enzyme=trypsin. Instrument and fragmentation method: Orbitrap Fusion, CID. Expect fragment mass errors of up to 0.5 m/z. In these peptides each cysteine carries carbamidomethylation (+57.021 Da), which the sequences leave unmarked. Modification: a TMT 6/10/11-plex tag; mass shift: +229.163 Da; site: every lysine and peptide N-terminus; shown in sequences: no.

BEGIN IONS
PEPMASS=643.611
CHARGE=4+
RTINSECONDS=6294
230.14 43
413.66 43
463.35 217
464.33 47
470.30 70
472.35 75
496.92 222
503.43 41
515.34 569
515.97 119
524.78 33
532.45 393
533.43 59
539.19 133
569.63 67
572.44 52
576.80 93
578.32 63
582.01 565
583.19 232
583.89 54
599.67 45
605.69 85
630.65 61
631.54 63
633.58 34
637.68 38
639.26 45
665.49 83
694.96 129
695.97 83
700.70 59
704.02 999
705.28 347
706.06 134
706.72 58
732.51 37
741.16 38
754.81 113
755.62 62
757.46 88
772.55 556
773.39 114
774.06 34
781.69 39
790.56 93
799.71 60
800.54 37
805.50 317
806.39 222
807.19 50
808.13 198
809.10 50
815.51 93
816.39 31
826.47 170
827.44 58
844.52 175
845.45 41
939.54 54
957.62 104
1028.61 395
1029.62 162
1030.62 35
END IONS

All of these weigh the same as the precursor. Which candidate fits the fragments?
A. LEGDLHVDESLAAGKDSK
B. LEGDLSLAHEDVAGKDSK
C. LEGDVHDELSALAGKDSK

Answer B: LEGDLSLAHEDVAGKDSK.

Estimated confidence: 0.99
Ions assigned:
463.35 y2
464.33 y2 13C
472.35 b2
496.92 y5^2
515.34 y10^3
532.45 y6^2
539.19 y11^3
576.80 y12^3
578.32 y3
582.01 y7^2
665.49 b15^3
694.96 y9-H2O^2 or y16-H2O^3
704.02 y9^2 or b16^3
705.28 b11^2
754.81 b12^2
757.46 b5
772.55 y10^2
790.56 b13^2
808.13 y11^2
826.47 b6-H2O
827.44 b6-H2O 13C
844.52 b6
845.45 b6 13C
939.54 b7-H2O
957.62 b7
1028.61 b8
1029.62 b8 13C